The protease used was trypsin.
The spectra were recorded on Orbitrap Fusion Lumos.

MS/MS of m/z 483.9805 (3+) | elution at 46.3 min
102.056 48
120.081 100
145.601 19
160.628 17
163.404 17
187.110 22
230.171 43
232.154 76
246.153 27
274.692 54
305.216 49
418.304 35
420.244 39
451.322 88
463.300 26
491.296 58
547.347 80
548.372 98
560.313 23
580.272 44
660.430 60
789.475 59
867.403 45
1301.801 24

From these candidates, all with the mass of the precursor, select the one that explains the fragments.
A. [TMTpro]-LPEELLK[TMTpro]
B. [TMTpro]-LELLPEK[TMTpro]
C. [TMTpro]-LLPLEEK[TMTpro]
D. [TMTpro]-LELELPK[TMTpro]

D
b and y ions matched to peaks: 2 for A, 4 for B, 2 for C and 7 for D.

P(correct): 0.99
Marked peaks:
| m/z | ion |
|---|---|
| 451.322 | y1 +K[TMTpro] |
| 548.372 | y2 +P |
| 274.692 | y2++ |
| 418.304 | b1 +[TMTpro]-L |
| 547.347 | b2 +E |
| 660.430 | b3 +L |
| 789.475 | b4 +E |
| 102.056 | Imm-E |
| 305.216 | cleaved tag |